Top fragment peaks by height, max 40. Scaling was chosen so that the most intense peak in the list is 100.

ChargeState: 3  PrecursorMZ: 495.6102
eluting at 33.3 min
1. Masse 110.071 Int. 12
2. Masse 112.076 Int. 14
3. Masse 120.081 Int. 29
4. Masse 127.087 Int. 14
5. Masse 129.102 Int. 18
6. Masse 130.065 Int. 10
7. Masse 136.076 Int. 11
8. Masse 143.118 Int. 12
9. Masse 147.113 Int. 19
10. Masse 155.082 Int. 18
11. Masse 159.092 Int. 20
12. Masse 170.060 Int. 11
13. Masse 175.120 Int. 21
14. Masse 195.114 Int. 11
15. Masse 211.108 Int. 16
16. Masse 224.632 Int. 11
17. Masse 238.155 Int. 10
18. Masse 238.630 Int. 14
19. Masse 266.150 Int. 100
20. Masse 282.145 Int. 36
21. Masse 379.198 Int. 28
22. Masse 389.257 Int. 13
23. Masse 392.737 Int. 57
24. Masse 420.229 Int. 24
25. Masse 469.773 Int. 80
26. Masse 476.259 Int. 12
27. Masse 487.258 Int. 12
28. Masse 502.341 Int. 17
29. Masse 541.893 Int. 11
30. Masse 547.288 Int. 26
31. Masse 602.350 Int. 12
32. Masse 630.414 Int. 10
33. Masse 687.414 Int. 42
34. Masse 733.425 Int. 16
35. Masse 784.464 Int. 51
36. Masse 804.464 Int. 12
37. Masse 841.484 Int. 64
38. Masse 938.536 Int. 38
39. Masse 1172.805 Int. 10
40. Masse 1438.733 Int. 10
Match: [Acetyl]-PAAPPAPGPGQLTLR (0.99)
Mods: acetylation on the N-terminus; Theoretical neutral mass: 1483.8147 Da; Precursor error: -4.0 ppm; From protein: Synaptic vesicle membrane protein VAT-1 homolog (VAT1, Q99536); Protein positions: 68-82; Species: Homo sapiens
Assigned peaks:
m/z 266.150: internal APP
m/z 469.773: y9^2
m/z 841.484: y8
m/z 392.737: y7^2
m/z 784.464: y7
m/z 687.414: y6
m/z 938.536: y9
m/z 282.145: b3
m/z 379.198: b4
m/z 547.288: b6
m/z 175.120: y1
m/z 155.082: internal PG
m/z 502.341: y4
m/z 211.108: b2
m/z 112.076: a1
m/z 127.087: internal PG-CO
m/z 389.257: y3
m/z 602.350: y12^2
m/z 476.259: b5
m/z 195.114: internal PP

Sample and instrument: Source organism: Homo sapiens. Enzymatic digestion was performed using trypsin. Fragmentation mode: HCD.